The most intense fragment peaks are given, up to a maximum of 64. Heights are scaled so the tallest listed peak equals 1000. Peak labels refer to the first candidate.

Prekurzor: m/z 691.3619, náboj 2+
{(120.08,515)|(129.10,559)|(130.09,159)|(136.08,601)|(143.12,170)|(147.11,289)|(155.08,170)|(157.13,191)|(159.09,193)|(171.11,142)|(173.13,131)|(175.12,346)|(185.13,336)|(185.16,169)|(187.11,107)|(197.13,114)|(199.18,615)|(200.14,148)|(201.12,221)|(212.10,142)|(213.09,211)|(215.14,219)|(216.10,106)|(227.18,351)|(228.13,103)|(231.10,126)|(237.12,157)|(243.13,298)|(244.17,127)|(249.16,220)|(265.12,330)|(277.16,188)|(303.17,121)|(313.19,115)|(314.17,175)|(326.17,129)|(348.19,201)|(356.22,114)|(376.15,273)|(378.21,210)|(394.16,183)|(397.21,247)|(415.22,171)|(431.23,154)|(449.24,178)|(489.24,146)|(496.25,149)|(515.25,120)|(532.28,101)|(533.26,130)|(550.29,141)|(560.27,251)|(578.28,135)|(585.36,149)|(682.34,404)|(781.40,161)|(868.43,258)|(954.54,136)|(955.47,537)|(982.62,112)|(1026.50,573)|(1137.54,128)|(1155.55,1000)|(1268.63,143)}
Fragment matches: 175.12 = y1 +R, 496.25 = y4 +ASY, 682.34 = y5 +W, 781.40 = y6 +V, 868.43 = y7 +S, 955.47 = y8 +S, 1026.50 = y9 +A, 1155.55 = y10 +E, 1268.63 = y11 +L, 227.18 = b2 +IL, 356.22 = b3 +E, 1137.54 = y10-H2O, 199.18 = a2, 314.17 = internal-LEA, 136.08 = imm(Y), 159.09 = imm(W)
Match: ILEASSVWASYR
Estimated confidence: 99%
PTMs: none
Molecular formula: C63H96N16O19
Monoisotopic mass: 1380.7038 Da
Matched intensity: 39%
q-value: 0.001
Measured neutral mass: 1380.709 Da
Order not shown by the fragments: A9-Y11

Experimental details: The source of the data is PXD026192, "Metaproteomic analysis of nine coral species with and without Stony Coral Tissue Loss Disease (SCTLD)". The sample: organism: Pseudodiploria strigosa; material: coral nubbin (tissue with skeleton). The peptides come from proteins digested with trypsin. Instrument of acquisition: Orbitrap Fusion Lumos.